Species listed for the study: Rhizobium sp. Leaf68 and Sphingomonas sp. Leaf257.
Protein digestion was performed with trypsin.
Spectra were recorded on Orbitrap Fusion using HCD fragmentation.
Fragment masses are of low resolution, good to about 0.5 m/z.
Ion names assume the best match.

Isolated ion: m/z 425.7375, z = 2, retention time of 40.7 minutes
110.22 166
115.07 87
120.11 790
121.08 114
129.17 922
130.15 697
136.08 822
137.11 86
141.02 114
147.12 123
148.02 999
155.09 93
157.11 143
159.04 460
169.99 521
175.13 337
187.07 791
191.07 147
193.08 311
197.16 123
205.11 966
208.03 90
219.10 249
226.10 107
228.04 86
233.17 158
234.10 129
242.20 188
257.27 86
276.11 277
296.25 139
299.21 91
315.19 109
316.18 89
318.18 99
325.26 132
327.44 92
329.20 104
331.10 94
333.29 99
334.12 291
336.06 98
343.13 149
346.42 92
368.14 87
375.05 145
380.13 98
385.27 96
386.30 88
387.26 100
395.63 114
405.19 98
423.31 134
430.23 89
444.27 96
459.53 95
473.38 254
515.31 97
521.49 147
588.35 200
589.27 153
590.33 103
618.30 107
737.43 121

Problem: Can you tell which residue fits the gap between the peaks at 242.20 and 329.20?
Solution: The residue mass of serine (S) is 87.03, which matches the gap of 87.00.

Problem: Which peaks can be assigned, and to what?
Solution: 148.02 -> y(1), 205.11 -> y(2), 120.11 -> Imm-F, 276.11 -> y(3), 242.20 -> b(2), 423.31 -> y(4), 737.43 -> y(7), 329.20 -> b(3)

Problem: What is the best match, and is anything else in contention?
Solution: LKSVFAGE (high, 99%)